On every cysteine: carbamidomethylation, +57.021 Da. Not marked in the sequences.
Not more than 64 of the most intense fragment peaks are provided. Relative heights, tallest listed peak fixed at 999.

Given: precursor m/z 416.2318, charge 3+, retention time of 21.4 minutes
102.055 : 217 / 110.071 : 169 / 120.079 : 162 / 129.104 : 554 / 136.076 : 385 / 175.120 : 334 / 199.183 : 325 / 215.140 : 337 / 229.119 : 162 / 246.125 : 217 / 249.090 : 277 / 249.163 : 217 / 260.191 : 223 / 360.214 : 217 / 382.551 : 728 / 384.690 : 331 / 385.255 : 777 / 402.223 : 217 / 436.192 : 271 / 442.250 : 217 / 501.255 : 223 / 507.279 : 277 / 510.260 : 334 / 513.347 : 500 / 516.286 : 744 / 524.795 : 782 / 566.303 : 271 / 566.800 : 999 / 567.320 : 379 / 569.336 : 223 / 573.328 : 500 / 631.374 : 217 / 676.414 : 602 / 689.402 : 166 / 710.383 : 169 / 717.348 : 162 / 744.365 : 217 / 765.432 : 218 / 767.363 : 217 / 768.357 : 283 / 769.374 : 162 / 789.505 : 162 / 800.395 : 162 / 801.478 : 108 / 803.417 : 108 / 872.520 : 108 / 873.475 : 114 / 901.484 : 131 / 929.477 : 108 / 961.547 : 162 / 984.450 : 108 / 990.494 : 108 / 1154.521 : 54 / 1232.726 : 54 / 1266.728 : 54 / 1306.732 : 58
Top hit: TPSGDLYKPLR, confident, 99%
Mods: none | Molecular formula: C56H91N15O17 | Calculated mass: 1245.6717 Da | Mass error: +1.5 ppm | Backbone bonds with an ion: 8 of 10 | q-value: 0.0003 | Neutral mass: 1245.674 Da | Order not fixed by the main ion series: G4-D5, P9-L10
Explained peaks: 524.80 = y9^2, 385.26 = y3, 516.29 = y9-NH3^2, 382.55 = y10^3, 676.41 = y5, 513.35 = y4, 573.33 = y10^2, 136.08 = Imm-Y, 175.12 = y1, 789.51 = y6, 961.55 = y8

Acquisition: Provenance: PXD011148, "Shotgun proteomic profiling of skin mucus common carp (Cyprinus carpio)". This one is from Cyprinus carpio. Recorded for this sample: material: skin mucus; treatment: Ichthyophthirius multifiliis exposure by cohabitation; time: 9 days post-exposure; group: exposed 9 days. Cleaved with trypsin. MS/MS acquired on TripleTOF 5600.